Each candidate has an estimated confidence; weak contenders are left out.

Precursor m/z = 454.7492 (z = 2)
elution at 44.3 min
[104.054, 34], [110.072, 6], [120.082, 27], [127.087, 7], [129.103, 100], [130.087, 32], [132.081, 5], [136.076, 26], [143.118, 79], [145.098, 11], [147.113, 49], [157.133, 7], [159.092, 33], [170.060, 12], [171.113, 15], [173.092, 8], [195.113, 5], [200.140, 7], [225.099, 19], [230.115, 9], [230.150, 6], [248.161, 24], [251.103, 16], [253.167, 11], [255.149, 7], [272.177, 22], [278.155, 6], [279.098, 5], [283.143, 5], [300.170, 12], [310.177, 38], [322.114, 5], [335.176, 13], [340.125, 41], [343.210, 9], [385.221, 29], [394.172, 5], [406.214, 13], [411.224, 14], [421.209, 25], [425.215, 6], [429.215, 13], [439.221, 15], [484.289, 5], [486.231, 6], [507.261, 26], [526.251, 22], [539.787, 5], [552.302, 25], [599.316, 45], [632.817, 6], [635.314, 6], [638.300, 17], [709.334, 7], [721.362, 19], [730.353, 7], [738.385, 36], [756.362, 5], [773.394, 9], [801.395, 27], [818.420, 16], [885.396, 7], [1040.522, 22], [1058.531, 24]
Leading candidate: AVWIEYK, near certain, 99%
Theoretical neutral mass: 907.4804 Da
Mass error: +3.8 ppm
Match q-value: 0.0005
Source protein: Modification methylase EcoRI (ecoRIM, A0A0B7GPN7)
Position in protein: 97-103
Precursor neutral mass: 907.484 Da
Order not shown by the fragments: A1-V2
Peak assignments: 129.10 y1-H2O, 130.09 y1-NH3, 136.08 imm Y, 143.12 a2, 147.11 y1, 159.09 imm W, 171.11 b2, 310.18 y2, 421.21 y3-H2O, 429.22 internal-WIE, 439.22 y3, 552.30 y4, 599.32 b5, 721.36 y5-NH3, 738.39 y5
Probable co-eluting peptide: IRDVDMAKEMVDYTK, 4+, precursor 454.23. Ions: 248.16 y2, 385.22 b3, 411.22 y3, 484.29 b4, 526.25 y4, 730.35 b6, 756.36 y6, 801.40 b7, 1058.53 b9

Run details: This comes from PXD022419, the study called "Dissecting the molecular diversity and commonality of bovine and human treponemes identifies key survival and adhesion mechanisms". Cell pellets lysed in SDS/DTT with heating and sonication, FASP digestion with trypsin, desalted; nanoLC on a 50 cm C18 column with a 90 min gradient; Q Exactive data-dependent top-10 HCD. enzyme=trypsin. Mass spectrometer: Q Exactive.